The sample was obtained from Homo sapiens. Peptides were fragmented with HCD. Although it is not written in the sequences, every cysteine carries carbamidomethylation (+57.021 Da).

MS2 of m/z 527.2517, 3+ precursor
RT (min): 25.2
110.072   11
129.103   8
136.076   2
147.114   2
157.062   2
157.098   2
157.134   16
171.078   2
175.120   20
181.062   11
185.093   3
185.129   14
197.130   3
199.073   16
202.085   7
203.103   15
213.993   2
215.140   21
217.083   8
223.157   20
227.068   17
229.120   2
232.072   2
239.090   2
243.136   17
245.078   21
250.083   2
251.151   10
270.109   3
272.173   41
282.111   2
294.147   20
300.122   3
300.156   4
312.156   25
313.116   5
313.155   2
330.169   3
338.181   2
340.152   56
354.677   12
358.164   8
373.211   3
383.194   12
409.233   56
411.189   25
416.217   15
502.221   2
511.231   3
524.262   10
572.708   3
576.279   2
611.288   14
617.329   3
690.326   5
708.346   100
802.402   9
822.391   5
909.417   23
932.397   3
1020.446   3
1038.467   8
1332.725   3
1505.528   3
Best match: EDLALESNPSDHPR
Probability correct: 0.99
Monoisotopic mass: 1578.7274 Da
Precursor mass error: +3.7 ppm
Intensity explained: 70%
Bonds covered: 12 of 13
Protein: Cyclin-Y-like protein 1 (CCNYL1, Q8N7R7)
Residues: 73-86
Annotated peaks:
ion	m/z
y1	175.120
y2	272.173
y3	409.233
y4	524.262
y5	611.288
y6	708.346
y6²⁺	354.677
y7	822.391
y8	909.417
y9	1038.467
y10²⁺	576.279
b2	245.078
b3	358.164
b2-H2O	227.068
b3-H2O	340.152
b4-H2O	411.189
a2	217.083
a3	330.169
internal-PS-CO	157.098
internal-LA-CO	157.134
internal-PS	185.093
internal-LA	185.129
internal-SN	202.085
internal-LE-CO	215.140
internal-DL	229.120
internal-LE	243.136
internal-PSD-H2O	282.111
internal-PSD	300.122
internal-DLA	300.156
imm(H)	110.072